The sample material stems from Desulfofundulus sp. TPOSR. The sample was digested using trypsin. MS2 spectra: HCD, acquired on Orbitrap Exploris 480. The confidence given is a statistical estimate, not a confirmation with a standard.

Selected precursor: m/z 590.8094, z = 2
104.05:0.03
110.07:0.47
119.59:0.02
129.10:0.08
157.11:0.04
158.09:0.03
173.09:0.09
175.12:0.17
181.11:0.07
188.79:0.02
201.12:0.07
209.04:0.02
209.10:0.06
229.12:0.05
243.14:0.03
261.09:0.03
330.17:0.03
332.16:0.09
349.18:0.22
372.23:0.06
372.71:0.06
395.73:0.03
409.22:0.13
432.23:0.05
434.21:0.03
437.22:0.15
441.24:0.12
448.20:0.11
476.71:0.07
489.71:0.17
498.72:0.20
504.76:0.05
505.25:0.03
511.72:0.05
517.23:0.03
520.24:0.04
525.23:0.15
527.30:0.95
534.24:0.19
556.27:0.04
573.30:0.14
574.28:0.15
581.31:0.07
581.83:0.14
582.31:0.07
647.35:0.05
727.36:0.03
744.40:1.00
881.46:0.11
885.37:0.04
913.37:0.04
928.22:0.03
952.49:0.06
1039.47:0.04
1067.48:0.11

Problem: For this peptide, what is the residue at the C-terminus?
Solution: Arginine, symbol R.

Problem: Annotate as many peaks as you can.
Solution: 110.07 -> imm H; 157.11 -> y1-H2O; 158.09 -> y1-NH3; 175.12 -> y1; 201.12 -> a2; 229.12 -> b2; 372.71 -> y7++; 409.22 -> a4; 432.23 -> y8-H2O++; 437.22 -> b4; 441.24 -> y8++; 517.23 -> y5-NH3; 647.35 -> b6; 744.40 -> y7; 881.46 -> y8; 952.49 -> y9

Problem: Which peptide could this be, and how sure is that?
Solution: DIAHPINSSAR
Probability correct: 99%

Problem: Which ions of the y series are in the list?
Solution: y1, y7, y8 and y9.

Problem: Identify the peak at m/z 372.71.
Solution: That's y7++ at m/z 372.71, in other words the last 7 residues (PINSSAR), charge 2+.

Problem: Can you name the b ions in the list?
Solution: b2, b4 and b6.

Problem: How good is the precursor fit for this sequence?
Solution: The theoretical value, m/z 590.8071, yields a relative error of +3.9 ppm.